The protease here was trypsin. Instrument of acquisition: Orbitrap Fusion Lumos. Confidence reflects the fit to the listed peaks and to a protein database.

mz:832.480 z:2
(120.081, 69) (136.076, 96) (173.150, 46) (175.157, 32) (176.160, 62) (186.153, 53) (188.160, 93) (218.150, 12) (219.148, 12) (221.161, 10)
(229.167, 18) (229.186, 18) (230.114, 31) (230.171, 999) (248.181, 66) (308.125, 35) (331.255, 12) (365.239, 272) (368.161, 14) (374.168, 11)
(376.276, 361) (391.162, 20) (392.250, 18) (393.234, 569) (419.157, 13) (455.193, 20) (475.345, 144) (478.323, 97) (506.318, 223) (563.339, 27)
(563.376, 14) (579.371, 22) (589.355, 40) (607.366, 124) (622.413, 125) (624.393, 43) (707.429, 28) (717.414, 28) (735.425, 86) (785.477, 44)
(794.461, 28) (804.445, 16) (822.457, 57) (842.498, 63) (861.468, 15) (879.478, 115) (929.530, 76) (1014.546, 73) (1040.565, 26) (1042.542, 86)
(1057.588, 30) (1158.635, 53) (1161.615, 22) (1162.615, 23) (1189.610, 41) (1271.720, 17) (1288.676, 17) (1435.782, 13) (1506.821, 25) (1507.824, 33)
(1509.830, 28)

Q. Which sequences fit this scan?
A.
1. (tmt)-YITQSGYFVK(tmt) | high, 99%

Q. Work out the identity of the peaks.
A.
m/z 230.17: cleaved tag
m/z 393.23: b1
m/z 376.28: y1
m/z 365.24: a1
m/z 506.32: b2
m/z 475.35: y2
m/z 622.41: y3
m/z 607.37: b3
m/z 879.48: b6
m/z 478.32: a2
m/z 136.08: imm Y
m/z 735.43: b4
m/z 1042.54: b7
m/z 929.53: y6
m/z 1014.55: a7
m/z 120.08: imm F
m/z 842.50: y5
m/z 822.46: b5
m/z 1158.64: y8
m/z 785.48: y4
m/z 1189.61: b8
m/z 589.36: b3-H2O
m/z 308.13: internal SGY
m/z 230.11: internal TQ
m/z 1057.59: y7
m/z 717.41: b4-H2O
m/z 707.43: a4
m/z 794.46: a5
m/z 1040.57: y7-NH3
m/z 1162.62: a8 isotope
m/z 1161.62: a8
m/z 579.37: a3
m/z 455.19: internal SGYF
m/z 1271.72: y9
m/z 1288.68: b9
m/z 804.45: b5-H2O
m/z 861.47: b6-H2O
m/z 368.16: internal GYF
m/z 374.17: internal TQSG

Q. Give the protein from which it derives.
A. ADP-ribosylhydrolase ARH1 (Adprh, P54923), residues 210 to 219.

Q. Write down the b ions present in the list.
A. b1, b2, b3, b4, b5, b6, b7, b8 and b9.